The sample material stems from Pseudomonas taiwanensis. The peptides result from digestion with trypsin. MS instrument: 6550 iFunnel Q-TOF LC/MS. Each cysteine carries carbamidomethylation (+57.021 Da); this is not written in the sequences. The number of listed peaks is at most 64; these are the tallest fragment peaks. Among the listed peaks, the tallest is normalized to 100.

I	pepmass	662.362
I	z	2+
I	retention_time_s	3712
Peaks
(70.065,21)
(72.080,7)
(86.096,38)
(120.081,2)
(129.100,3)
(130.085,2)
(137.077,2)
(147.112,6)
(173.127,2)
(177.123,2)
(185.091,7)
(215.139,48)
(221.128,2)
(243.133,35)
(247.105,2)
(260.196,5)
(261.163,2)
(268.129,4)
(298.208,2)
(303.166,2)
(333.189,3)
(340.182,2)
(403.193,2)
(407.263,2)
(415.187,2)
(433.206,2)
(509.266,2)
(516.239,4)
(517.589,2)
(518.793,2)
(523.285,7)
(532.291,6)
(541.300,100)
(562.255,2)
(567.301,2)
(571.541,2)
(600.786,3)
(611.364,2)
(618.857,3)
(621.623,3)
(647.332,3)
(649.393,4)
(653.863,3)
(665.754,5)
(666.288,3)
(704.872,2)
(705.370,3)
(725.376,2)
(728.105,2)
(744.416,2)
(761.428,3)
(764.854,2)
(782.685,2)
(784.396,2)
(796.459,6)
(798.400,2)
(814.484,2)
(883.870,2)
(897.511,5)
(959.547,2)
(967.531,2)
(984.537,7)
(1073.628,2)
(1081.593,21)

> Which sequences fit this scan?
LEPSTFELFLK 99%

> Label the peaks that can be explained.
541.300 is y9++ | 215.139 is a2 | 86.096 is L/I immonium | 243.133 is b2 | 70.065 is P immonium | 1081.593 is y9 | 185.091 is internal PS | 984.537 is y8 | 796.459 is y6 | 532.291 is y9-H2O++ | 147.112 is y1 | 260.196 is y2 | 897.511 is y7 | 649.393 is y5 | 407.263 is y3 | 433.206 is internal PSTF | 340.182 is b3 | 120.081 is F immonium | 130.085 is y1-NH3

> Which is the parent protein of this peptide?
Phosphoribosylaminoimidazole-succinocarboxamide synthase (purC, A0ABR6VCF3), residues 113 to 123.